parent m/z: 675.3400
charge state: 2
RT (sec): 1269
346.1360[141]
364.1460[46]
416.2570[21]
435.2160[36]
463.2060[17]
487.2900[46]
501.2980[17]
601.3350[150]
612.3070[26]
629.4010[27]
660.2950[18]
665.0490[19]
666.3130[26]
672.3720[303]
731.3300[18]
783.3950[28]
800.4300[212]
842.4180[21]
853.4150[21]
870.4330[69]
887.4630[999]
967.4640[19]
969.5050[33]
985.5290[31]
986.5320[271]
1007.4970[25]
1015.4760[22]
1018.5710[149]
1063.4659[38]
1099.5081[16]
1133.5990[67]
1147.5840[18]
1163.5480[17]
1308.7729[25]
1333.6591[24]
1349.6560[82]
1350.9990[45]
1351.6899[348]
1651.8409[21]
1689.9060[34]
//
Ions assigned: 346.1360 (b3-H2O) | 364.1460 (b3) | 416.2570 (y3) | 435.2160 (a4) | 463.2060 (b4) | 487.2900 (y4) | 601.3350 (y5) | 660.2950 (b6-H2O) | 672.3720 (y6) | 731.3300 (b7-H2O) | 783.3950 (y7-NH3) | 800.4300 (y7) | 870.4330 (y8-NH3) | 887.4630 (y8) | 969.5050 (y9-NH3) | 986.5320 (y9) | 1133.5990 (y10) | 1349.6560 (p)
Sequence: DTFVSQANALQR
Probability: 0.99
Mods: none | Chemical formula: C57H92N18O20 | Calculated mass: 1348.6735 Da | Share of listed intensity explained: 72% | Bonds covered: 8 of 11 | Protein's organism: Homo sapiens | Neutral mass: 1348.665 Da

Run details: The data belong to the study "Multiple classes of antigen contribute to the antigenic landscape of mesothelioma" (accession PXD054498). The biological source of the sample is Homo sapiens. The sample: material: pleural effusion cells; clinical group: epithelioid malignant pleural mesothelioma; extract: HLA class I peptides (W6/32 immunoprecipitation). The peptides were measured without protease digestion. Instrument for these spectra: Bruker Daltonics timsTOF series.